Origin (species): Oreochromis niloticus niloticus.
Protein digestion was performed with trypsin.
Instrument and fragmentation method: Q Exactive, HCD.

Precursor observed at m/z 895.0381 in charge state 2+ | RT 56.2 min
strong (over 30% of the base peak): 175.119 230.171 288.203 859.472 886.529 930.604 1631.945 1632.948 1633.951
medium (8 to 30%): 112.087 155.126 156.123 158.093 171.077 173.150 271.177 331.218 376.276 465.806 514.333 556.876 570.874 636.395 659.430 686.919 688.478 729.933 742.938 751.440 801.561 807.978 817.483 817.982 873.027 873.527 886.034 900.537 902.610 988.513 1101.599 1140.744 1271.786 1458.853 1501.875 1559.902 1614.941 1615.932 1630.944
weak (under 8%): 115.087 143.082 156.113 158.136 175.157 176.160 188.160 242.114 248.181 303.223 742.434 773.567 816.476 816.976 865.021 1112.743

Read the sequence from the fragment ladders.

Converting the precursor at m/z 895.0381 (2+) to neutral mass gives 1788.062 Da.

y ions, from the C-terminus, starting at water plus a proton (19.018):
y1 175.119: +156.101 = R
y2 288.203: +113.084 = L/I
y(n) 859.472: +571.269 = an unread stretch
y(n) 988.513: +129.041 = E
y(n) 1101.599: +113.086 = L/I
y(n) 1458.853: +357.254 = K(+229.16)
From the last y ion up to MH+: 330.22 = T with the terminal +229.16

Start at 1.007 (a proton) and follow the b series from the N-terminus:
b1 331.218: +330.211 = T with the terminal +229.16
b2 688.478: +357.260 = K(+229.16)
b3 801.561: +113.083 = L/I
b4 930.604: +129.043 = E
b6 1140.744: +210.140 = possibly L/I + P (order not shown)
b7 1271.786: +131.042 = M
b9 1501.875: +230.089 = possibly E + T, or M + V (order not shown)
From the last b ion up to MH+ less water: 269.18 = possibly L/I + R (order not shown)

Together the steps give (+229.16)-TK(+229.16)LE[gap 210.140]M[gap 230.089]LR, with each open stretch written as its mass. I and L are not distinguished.

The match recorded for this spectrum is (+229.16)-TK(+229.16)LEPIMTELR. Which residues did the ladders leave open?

- PI: calculated 210.137, observed 210.140
- TE: calculated 230.090, observed 230.089
Its calculated mass is 1788.058 Da, and the precursor gives 1788.062.

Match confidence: confident, 99%
Fragment assignments:
| m/z | ion |
|---|---|
| 112.087 | Imm-R-NH3 |
| 158.093 | y_1-NH3 |
| 175.119 | y_1 |
| 230.171 | intact tag |
| 271.177 | y_2-NH3 |
| 288.203 | y_2 |
| 303.223 | a_1 |
| 331.218 | b_1 |
| 514.333 | b_5^2 |
| 570.874 | b_6^2 |
| 636.395 | b_7^2 |
| 686.919 | b_8^2 |
| 688.478 | b_2 |
| 729.933 | y_10^2 |
| 742.434 | b_9-H2O^2 |
| 742.938 | b_9-H2O^2 13C |
| 751.440 | b_9^2 |
| 773.567 | a_3 |
| 801.561 | b_3 |
| 807.978 | b_10^2 |
| 859.472 | y_7 |
| 886.034 | p-H2O^2 |
| 886.529 | p-NH3^2 |
| 902.610 | a_4 |
| 930.604 | b_4 |
| 988.513 | y_8 |
| 1101.599 | y_9 |
| 1112.743 | a_6 |
| 1140.744 | b_6 |
| 1271.786 | b_7 |
| 1458.853 | y_10 |
| 1501.875 | b_9 |